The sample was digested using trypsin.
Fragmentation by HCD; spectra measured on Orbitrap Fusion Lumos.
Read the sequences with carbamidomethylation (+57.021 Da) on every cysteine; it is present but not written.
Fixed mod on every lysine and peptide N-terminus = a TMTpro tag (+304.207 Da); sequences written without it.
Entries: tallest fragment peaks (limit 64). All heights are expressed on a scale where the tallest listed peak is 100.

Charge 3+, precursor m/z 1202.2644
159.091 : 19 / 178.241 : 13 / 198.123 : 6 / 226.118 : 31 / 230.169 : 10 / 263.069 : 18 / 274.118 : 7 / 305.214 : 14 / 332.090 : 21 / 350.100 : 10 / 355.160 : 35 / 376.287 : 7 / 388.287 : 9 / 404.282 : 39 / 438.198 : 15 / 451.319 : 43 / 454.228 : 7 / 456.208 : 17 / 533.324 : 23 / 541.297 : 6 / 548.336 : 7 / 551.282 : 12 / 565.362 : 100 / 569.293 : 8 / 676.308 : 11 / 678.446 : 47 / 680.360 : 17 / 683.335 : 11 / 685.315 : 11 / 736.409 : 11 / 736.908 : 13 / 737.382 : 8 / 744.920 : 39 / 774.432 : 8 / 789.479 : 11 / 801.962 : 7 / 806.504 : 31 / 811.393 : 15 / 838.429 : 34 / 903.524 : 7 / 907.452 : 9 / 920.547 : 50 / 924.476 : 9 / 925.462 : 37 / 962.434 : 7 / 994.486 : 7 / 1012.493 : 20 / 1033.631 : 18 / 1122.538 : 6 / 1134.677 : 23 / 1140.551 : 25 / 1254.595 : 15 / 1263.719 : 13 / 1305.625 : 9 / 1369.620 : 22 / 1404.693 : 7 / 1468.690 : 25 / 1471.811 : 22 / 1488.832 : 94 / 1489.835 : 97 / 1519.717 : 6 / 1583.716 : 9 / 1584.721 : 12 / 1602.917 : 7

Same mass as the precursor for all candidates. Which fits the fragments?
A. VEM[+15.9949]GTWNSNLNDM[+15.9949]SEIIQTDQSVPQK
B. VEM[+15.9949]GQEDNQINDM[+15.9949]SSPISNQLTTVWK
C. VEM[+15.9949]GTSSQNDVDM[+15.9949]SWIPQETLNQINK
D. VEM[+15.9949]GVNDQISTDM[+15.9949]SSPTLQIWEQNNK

Option: C; peptide: VEM[+15.9949]GTSSQNDVDM[+15.9949]SWIPQETLNQINK.

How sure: 99%
Peak labels: 451.319 y1, 565.362 y2, 678.446 y3, 806.504 y4, 920.547 y5, 1033.631 y6, 1134.677 y7, 1263.719 y8, 1488.832 y10, 744.920 y10++, 404.282 b1, 533.324 b2, 680.360 b3, 737.382 b4, 838.429 b5, 925.462 b6, 1012.493 b7, 1140.551 b8, 1254.595 b9, 1369.620 b10, 1468.690 b11, 1583.716 b12, 548.336 y2-NH3, 789.479 y4-NH3, 903.524 y5-NH3, 1471.811 y10-NH3, 736.409 y10-NH3++, 774.432 b5-CH4SO, 907.452 b6-H2O, 994.486 b7-H2O, 1122.538 b8-H2O, 1305.625 b10-CH4SO, 1404.693 b11-CH4SO, 1519.717 b12-CH4SO, 376.287 a1, 198.123 internal PQ-CO, 226.118 internal PQ, 263.069 internal DM[+15.9949], 274.118 internal SW, 332.090 internal DM[+15.9949]S-H2O, 350.100 internal DM[+15.9949]S, 355.160 internal PQE, 456.208 internal PQET, 569.293 internal PQETL, 683.335 internal PQETLN, 159.091 immonium W, 305.214 cleaved tag, 736.908 y10-NH3++ isotope, 1489.835 y10 isotope, 1584.721 b12 isotope